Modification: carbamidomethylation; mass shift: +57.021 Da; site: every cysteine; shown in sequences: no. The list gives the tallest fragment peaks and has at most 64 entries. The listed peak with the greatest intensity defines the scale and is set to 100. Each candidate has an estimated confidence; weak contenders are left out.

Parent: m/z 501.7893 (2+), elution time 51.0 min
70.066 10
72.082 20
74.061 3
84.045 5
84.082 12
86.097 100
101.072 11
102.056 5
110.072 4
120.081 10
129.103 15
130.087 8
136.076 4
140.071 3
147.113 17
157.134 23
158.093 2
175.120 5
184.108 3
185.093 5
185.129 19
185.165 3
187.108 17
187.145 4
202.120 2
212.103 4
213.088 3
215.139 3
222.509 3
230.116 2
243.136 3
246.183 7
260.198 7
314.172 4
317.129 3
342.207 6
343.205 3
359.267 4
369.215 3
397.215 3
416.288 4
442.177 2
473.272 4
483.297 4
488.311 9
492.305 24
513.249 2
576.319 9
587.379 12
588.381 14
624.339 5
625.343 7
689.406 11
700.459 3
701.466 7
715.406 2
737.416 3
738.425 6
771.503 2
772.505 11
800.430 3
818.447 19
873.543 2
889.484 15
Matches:
1. LAELCGVLK - 99%
Formula: C44H79N11O13S; Theoretical neutral mass: 1001.5580 Da; Error: +6.1 ppm; Explained intensity: 56%; Bond coverage: 8 of 8; Protein's organism: Homo sapiens; Measured neutral mass: 1001.564 Da
What each peak is:
147.113 → y1
260.198 → y2
359.267 → y3
416.288 → y4
576.319 → y5
689.406 → y6
818.447 → y7
889.484 → y8
185.129 → b2
314.172 → b3
129.103 → y1-H2O
130.087 → y1-NH3
800.430 → y7-H2O
157.134 → a2
215.139 → EL-CO internal
243.136 → EL internal
317.129 → CGV internal
72.082 → imm(V)
84.045 → imm(E-H2O)
84.082 → imm(K-NH3)
86.097 → imm(L/I)
102.056 → imm(E)

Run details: Origin (species): Homo sapiens. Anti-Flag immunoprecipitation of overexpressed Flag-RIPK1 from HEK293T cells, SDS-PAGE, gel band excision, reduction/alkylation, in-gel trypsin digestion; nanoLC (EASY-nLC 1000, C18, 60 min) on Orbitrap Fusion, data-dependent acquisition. Sample conditions: strain: HEK293T; material: cells; genotype: overexpression of Flag-tagged human RIPK1; treatment: anti-Flag pull-down of Flag-RIPK1; extract: anti-Flag immunoprecipitate, in-gel tryptic digest. Cleavage enzyme: trypsin. Mass spectrometer: Orbitrap Fusion. Fragmentation method: HCD.